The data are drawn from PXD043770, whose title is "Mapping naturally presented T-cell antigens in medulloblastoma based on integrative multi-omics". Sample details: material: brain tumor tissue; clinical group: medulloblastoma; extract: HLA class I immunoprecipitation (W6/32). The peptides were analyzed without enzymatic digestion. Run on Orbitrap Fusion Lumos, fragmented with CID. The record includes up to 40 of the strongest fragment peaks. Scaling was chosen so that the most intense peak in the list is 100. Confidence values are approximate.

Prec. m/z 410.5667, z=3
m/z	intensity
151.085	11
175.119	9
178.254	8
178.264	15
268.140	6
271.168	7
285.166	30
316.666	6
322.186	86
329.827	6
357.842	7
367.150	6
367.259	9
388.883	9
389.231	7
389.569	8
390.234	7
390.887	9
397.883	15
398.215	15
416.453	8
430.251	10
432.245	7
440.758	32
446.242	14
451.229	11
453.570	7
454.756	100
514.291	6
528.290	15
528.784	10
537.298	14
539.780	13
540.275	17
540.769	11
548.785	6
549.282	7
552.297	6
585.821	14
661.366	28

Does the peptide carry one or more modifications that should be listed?
No.

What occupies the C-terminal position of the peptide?
It is arginine (R).

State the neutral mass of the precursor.
1228.678 Da = 3 × (m/z − 1.00728).

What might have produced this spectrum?
RQQRPLEFR [0.99]

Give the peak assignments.
* 175.12 = y1
* 322.19 = y2
* 451.23 = y3
* 661.37 = y5
* 537.30 = y8^2
* 285.17 = b2
* 390.23 = b6^2
* 454.76 = b7^2
* 528.29 = b8^2
* 528.78 = y8-NH3^2
* 268.14 = b2-NH3
* 552.30 = b4-NH3
* 446.24 = b7-NH3^2

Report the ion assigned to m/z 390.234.
The ion b6^2 accounts for m/z 390.234: the first 6 residues (RQQRPL), charge 2+.

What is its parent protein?
Myeloid leukemia factor 2 (MLF2, Q15773), residues 204 to 212.

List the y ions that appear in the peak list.
y1, y2, y3, y5 and y8.